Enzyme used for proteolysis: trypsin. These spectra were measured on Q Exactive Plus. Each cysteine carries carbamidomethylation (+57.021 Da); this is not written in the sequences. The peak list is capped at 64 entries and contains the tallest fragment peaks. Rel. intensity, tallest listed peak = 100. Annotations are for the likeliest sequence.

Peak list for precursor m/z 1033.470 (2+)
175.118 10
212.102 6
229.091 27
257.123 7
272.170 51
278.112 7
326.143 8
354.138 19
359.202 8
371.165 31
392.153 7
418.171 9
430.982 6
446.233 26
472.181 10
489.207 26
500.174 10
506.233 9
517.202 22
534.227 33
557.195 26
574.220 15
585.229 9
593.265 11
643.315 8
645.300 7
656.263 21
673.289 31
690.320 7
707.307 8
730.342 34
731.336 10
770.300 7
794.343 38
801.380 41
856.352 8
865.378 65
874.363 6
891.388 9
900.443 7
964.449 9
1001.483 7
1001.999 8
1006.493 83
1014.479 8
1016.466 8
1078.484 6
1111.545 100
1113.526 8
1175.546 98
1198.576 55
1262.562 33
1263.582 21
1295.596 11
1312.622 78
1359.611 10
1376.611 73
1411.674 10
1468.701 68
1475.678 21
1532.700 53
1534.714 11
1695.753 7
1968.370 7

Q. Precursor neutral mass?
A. It is 2064.925 Da, since (m/z − 1.00728) × 2 gives that value.

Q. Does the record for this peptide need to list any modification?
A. Yes. Reportable: oxidation on M16.

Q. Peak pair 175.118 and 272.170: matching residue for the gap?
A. A residue mass of 97.053, that of proline (P), matches the observed gap of 97.052.

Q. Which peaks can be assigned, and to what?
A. 175.118 y1 +R | 272.170 y2 +P | 359.202 y3 +S | 446.233 y4 +S | 593.265 y5 +M(ox) | 707.307 y6 +N | 794.343 y7 +S | 865.378 y8 +A | 964.449 y9 +V | 1078.484 y10 +N | 1175.546 y11 +P | 1262.562 y12 +S | 1376.611 y13 +N | 1475.678 y14 +V | 1532.700 y15 +G | 1695.753 y16 +Y | 257.123 b3 +AAN | 371.165 b4 +N | 534.227 b5 +Y | 690.320 b7 +GV | 891.388 b9 +NS | 1359.611 b14 | 643.315 y6-CH4SO | 730.342 y7-CH4SO | 801.380 y8-CH4SO | 900.443 y9-CH4SO | 1111.545 y11-CH4SO | 1198.576 y12-CH4SO | 1312.622 y13-CH4SO | 1411.674 y14-CH4SO | 1468.701 y15-CH4SO | 354.138 b4-NH3 | 517.202 b5-NH3 | 574.220 b6-NH3 | 673.289 b7-NH3 | 874.363 b9-NH3 | 506.233 a5 | 212.102 PN internal | 229.091 NN internal | 278.112 NY internal | 392.153 NNY internal

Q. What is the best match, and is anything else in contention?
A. AANNYGVNSPNVASNM(ox)SSPR
Match probability: 0.99

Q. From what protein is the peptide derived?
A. Uncharacterized protein (PTTT1_LOCUS19151, A0A8J9X2U3), residues 588 to 607.